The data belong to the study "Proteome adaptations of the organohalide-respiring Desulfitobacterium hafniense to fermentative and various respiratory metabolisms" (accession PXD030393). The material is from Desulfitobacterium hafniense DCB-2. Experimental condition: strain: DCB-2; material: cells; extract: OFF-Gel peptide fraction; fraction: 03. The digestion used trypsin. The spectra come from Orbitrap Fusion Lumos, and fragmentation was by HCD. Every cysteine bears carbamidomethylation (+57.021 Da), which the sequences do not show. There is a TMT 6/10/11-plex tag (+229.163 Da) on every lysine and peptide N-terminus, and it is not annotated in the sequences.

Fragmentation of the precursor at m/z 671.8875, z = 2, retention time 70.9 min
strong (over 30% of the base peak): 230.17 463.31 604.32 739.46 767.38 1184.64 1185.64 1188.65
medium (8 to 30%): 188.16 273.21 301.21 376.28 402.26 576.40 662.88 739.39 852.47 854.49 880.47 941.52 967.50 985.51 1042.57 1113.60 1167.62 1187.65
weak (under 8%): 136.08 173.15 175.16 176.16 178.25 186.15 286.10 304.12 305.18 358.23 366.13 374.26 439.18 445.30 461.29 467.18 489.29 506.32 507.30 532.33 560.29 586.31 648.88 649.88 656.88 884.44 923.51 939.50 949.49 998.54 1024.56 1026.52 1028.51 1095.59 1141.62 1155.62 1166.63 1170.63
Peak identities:
136.08,immonium Y
230.17,intact tag
273.21,a1
286.10,internal TSD-H2O
301.21,b1
304.12,internal TSD
366.13,internal SDY
374.26,a2
376.28,y1
402.26,b2
445.30,y2-H2O
461.29,a3
463.31,y2
467.18,internal TSDY
489.29,b3
576.40,y3
586.31,b4-H2O
604.32,b4
662.88,parent-H2O 2+
739.39,a5
739.46,y4
767.38,b5
852.47,a6
854.49,y5
880.47,b6
923.51,y6-H2O
939.50,a7
941.52,y6
949.49,b7-H2O
967.50,b7
1024.56,y7-H2O
1042.57,y7
What it could be:
1. ATSDYLSK | firm, 99%
Modifications: only the fixed ones
Elemental formula: C54[13C]8H101N11[15N]2O19
Mass error: +4.4 ppm
Backbone bonds with an ion: 7 of 7
Precursor neutral mass: 1341.760 Da
Order taken from the database: none